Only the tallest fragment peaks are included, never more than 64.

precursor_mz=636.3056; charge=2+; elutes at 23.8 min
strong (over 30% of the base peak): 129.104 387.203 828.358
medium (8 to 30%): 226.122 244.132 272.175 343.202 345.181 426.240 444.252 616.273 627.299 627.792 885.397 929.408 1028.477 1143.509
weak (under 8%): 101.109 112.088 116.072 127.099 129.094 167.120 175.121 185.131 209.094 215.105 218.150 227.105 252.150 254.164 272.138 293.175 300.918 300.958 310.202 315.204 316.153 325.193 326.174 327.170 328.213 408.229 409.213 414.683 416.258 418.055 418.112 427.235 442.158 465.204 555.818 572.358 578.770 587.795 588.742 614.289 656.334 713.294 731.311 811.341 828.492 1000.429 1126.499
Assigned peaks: 101.109 -> a1 | 112.088 -> imm R-NH3 | 116.072 -> y1 | 215.105 -> internal-DV | 226.122 -> b2-H2O | 227.105 -> b2-NH3 | 244.132 -> b2 | 254.164 -> y2-H2O | 272.138 -> internal-DR | 272.175 -> y2 | 315.204 -> a3 | 316.153 -> internal-DVT | 325.193 -> b3-H2O | 326.174 -> b3-NH3 | 343.202 -> b3 | 387.203 -> y3 | 414.683 -> y7²⁺ | 416.258 -> a4 | 426.240 -> b4-H2O | 444.252 -> b4 | 465.204 -> y8²⁺ | 578.770 -> b10²⁺ | 616.273 -> y5 | 627.299 -> p-H2O²⁺ | 627.792 -> p-NH3²⁺ | 656.334 -> b6 | 713.294 -> y6-H2O | 731.311 -> y6 | 828.358 -> y7 | 929.408 -> y8 | 1000.429 -> b9 | 1028.477 -> y9 | 1143.509 -> y10
Best candidate: KDVTPDNDDRP
Assignment confidence: almost certain, 99%
PTMs: none
Elemental formula: C51H82N16O22
Calculated mass: 1270.5790 Da
Mass error: +13.9 ppm
Precursor neutral mass: 1270.597 Da

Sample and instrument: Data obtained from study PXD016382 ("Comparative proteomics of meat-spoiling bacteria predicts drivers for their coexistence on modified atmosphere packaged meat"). Recorded for this sample: material: bacterial cells; medium: meat simulation medium; time: exponential growth phase. The sample was digested using trypsin. Measured on Q Exactive HF-X (HCD).